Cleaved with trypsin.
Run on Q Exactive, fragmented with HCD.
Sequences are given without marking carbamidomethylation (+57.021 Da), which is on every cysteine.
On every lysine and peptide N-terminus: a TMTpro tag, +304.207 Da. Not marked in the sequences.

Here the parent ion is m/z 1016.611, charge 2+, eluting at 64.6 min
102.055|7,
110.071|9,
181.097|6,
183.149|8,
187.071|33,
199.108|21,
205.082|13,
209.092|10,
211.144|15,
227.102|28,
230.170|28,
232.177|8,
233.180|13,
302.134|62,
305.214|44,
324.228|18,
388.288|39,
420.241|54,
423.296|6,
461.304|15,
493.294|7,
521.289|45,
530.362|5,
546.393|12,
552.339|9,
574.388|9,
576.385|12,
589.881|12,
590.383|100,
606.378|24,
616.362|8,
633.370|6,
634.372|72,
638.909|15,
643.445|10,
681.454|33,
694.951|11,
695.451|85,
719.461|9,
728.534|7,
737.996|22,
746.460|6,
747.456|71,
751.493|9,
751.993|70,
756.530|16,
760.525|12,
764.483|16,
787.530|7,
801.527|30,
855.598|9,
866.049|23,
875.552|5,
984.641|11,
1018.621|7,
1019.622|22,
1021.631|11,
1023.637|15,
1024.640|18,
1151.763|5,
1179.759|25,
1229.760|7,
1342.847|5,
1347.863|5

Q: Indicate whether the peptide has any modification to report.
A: No, none to report.

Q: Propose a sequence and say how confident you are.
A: DTIIKPLLVEPEG [99%]

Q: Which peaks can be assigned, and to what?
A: {"695.451": "b(7)²⁺", "634.372": "b(3)", "747.456": "b(4)", "751.993": "b(8)²⁺", "302.134": "y(3)", "420.241": "b(1)", "521.289": "b(2)", "305.214": "intact tag", "187.071": "y(2)-H2O", "801.527": "b(9)²⁺", "227.102": "EP internal", "1179.759": "b(5)", "606.378": "a(3)", "866.049": "b(10)²⁺", "199.108": "EP-CO internal", "324.228": "PLL internal", "756.530": "IIKP internal", "211.144": "PL internal", "638.909": "b(6)²⁺", "205.082": "y(2)", "546.393": "IK internal", "760.525": "TIIK internal", "643.445": "IKP internal", "209.092": "EP-H2O internal", "719.461": "a(4)", "552.339": "PLLVE internal", "183.149": "PL-CO internal", "616.362": "b(3)-H2O", "102.055": "Imm-E", "493.294": "a(2)", "423.296": "PLLV internal", "530.362": "KP internal", "1151.763": "a(5)"}

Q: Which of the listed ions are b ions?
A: b1, b2, b3, b4, b5, b6, b7, b8, b9 and b10.

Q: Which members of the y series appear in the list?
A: y2 and y3.

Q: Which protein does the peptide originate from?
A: Alpha-2-macroglobulin (A2M, Q7SIH1, Bos taurus), residues 898 to 910.